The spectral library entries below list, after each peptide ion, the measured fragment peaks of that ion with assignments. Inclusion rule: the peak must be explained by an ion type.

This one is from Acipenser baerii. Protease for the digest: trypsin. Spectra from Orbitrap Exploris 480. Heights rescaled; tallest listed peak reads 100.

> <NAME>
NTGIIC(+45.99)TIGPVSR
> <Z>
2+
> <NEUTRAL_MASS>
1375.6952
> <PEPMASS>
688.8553
|Mass|RelativeIntensity (%)|annotation|
|---|---|---|
|188.103|10|a2+|
|216.098|43|b2+|
|255.110|10|b3-H2O+|
|273.119|25|b3+|
|358.208|10|a4+|
|386.204|15|b4+|
|515.294|29|y5+|
|628.371|14|y6+|
|729.426|21|y7+|
|878.423|79|y8+|
|991.507|100|y9+|
|1161.611|33|y11+|
Match confidence: 0.99

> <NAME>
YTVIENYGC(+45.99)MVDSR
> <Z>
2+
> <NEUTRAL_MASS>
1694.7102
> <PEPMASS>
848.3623
|Mass|RelativeIntensity (%)|annotation|
|---|---|---|
|136.075|36|Y immonium|
|175.119|21|y1+|
|237.122|22|a2+|
|247.107|52|b2-H2O+|
|262.150|52|y2+|
|265.118|30|b2+|
|346.176|48|b3-H2O+|
|813.302|67|y7+|
|976.370|29|y8+|
|1090.408|59|y9+|
|1201.441|14|y10-H2O+|
|1219.458|100|y10+|
|1332.530|52|y11+|
|1431.616|22|y12+|
Match confidence: 0.99